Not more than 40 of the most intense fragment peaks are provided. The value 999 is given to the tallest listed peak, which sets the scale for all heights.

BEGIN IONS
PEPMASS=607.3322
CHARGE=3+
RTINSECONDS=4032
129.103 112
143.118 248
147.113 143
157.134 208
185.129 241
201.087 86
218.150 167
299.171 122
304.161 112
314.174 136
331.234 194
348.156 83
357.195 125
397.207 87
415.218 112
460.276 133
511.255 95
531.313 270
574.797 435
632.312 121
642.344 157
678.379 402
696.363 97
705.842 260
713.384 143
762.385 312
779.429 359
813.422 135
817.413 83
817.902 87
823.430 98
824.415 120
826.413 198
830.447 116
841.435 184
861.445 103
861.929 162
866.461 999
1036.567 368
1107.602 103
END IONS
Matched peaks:
147.113,y1
218.150,y2
331.234,y3
460.276,y4
531.313,y5
678.379,y6
779.429,y7
866.461,y8
1036.567,y10
1107.602,y11
185.129,b2
314.174,b3
415.218,b4
642.344,b6
713.384,b7
841.435,b9
129.103,y1-H2O
397.207,b4-H2O
823.430,b9-H2O
824.415,b9-NH3
157.134,a2
201.087,int. AE
299.171,int. LNA
348.156,int. FAE
Candidates:
#1 IAETLNAAGISTFAELAK - very strong
Modifications: none
Chemical formula: C81H134N20O27
Monoisotopic mass: 1818.9727 Da
Mass error: +1.1 ppm
Matched intensity: 65%
Bonds covered: 15 of 17
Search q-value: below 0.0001
Neutral mass: 1818.975 Da
Residues the ladder does not order: I1-A2, L5-N6

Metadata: The sample was obtained from Maribacter sp. MAR_2009_72. The sample: strain: MAR_2009_72 (DSM 29384); material: cells; medium: HaHa_100V with 0.3 g/L casamino acids; treatment: galactose; dose: 2 g/L; time: harvest at OD600 0.25. Proteins were digested with trypsin. The fragmentation method was HCD, and the measurements were made on Q Exactive HF.